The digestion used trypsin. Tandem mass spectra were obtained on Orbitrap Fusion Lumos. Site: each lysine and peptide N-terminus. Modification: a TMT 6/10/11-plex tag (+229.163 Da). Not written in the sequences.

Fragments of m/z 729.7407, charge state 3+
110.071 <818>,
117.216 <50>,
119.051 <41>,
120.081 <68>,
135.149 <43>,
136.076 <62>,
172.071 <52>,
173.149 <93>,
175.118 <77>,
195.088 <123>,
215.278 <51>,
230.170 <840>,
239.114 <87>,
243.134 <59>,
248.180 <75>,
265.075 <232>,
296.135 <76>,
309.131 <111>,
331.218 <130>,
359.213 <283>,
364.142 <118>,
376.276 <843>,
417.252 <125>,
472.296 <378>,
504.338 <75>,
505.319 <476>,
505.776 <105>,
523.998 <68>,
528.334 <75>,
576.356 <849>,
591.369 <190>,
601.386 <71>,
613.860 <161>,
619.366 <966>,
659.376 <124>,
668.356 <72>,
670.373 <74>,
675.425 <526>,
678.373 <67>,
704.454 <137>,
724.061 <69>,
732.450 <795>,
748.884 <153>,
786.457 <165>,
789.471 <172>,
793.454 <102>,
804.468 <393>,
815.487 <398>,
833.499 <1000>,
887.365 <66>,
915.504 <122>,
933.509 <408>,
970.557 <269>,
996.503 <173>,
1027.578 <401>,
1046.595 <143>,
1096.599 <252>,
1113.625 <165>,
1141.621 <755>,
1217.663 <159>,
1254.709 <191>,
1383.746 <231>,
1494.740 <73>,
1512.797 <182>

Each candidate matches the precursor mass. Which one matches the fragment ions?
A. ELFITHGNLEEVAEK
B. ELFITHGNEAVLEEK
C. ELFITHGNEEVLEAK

Best fit: A
Matched b and y ions stand at 19 for A, 12 for B and 12 for C.

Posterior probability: 0.99
Matched peaks: {"b_5": 833.499, "b_3": 619.366, "y_3": 576.356, "y_1": 376.276, "cleaved tag": 230.170, "Imm-H": 110.071, "b_4": 732.450, "b_8": 1141.621, "y_4": 675.425, "y_2": 505.319, "y_6": 933.509, "b_7": 1027.578, "b_5-H2O": 815.487, "y_5": 804.468, "b_2": 472.296, "b_1": 359.213, "b_6": 970.557, "b_10": 1383.746, "b_9": 1254.709, "a_3": 591.369, "b_11": 1512.797, "a_8": 1113.625, "y_5-H2O": 786.457, "y_9": 1217.663, "y_7": 1046.595, "a_4": 704.454, "a_1": 331.218, "HG internal": 195.088, "y_6-H2O": 915.504, "HGN internal": 309.131, "TH internal": 239.114, "THG internal": 296.135, "precursor-NH3 3+": 724.061, "Imm-F": 120.081, "LE internal": 243.134, "GN internal": 172.071}